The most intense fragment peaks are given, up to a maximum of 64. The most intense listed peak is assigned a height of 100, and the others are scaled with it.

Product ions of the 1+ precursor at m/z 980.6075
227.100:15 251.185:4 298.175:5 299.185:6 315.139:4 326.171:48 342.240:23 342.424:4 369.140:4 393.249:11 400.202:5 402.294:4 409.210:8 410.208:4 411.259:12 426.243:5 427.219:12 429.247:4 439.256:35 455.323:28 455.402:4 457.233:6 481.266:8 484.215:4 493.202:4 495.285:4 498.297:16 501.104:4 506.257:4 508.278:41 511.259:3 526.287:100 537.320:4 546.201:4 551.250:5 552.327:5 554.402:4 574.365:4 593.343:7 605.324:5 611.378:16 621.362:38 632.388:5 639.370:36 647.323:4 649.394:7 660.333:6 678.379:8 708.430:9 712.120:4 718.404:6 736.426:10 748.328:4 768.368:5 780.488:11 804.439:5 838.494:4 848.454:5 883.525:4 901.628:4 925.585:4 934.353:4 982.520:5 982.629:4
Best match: SLPEVLPIL
Reliability: 99%
Modified residues: none | Elemental formula: C47H81N9O13 | Monoisotopic mass: 979.5954 Da | Precursor error: +4.9 ppm | Backbone bonds with an ion: 6 of 8 | Protein match: Integrin alpha-6 (ITGA6, P23229) | Residues: 638-646 | Order not shown by the fragments: S1-L2
Ions assigned: int(PE) (227.100) | b3+ (298.175) | int(PEV) (326.171) | y3+ (342.240) | b4-H2O+ (409.210) | b4-H2O+ iso1 (410.208) | b4+ (427.219) | int(LPEV) (439.256) | y4+ (455.323) | a5+ (498.297) | b5-H2O+ (508.278) | b5+ (526.287) | a6+ (611.378) | b6-H2O+ (621.362) | b6+ (639.370) | int(PEVLPI) (649.394) | a7+ (708.430) | b7-H2O+ (718.404) | b7+ (736.426) | y7+ (780.488)

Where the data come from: The sample analysed here came from Homo sapiens. Conditions of this sample: material: pancreatic islets; clinical group: non-diabetic donor; treatment: none (untreated); extract: HLA class I-bound peptides (W6/32 immunoprecipitation). Protease digestion: not performed. The mass spectrometer was timsTOF SCP.